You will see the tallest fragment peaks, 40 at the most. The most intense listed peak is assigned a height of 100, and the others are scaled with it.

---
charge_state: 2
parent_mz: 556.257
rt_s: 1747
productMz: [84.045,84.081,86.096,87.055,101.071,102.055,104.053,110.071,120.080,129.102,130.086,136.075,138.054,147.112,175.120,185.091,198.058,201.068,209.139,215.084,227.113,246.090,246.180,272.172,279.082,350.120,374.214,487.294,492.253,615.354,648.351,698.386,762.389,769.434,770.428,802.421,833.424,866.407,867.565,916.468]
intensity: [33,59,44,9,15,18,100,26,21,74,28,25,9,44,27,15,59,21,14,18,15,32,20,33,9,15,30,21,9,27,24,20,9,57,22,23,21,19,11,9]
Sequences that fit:
- M(ox)MAM(ox)QIAGAR (favoured)
- MM(ox)AM(ox)QIAGAR (outside chance)
Too few site-determining ions to place the modification firmly.
Neutral mass: 1110.499 Da
Marked peaks under the best match: 84.05: Imm-Q-NH3; 86.10: Imm-L/I; 101.07: Imm-Q; 104.05: Imm-M; 175.12: y1+; 215.08: b2-CH4SO+; 279.08: b2+; 350.12: b3+; 374.21: y4+; 487.29: y5+; 615.35: y6+; 698.39: y7-CH4SO+; 762.39: y7+; 833.42: y8+

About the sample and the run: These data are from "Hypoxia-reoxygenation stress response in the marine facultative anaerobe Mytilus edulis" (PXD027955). The analysed material came from Mytilus edulis. Conditions of this sample: material: digestive gland mitochondria; extract: phosphoprotein enrichment; treatment: hypoxia-reoxygenation (10 min anoxia, 15 min reoxygenation). The digest was prepared with trypsin. Mass spectrometer: Q Exactive.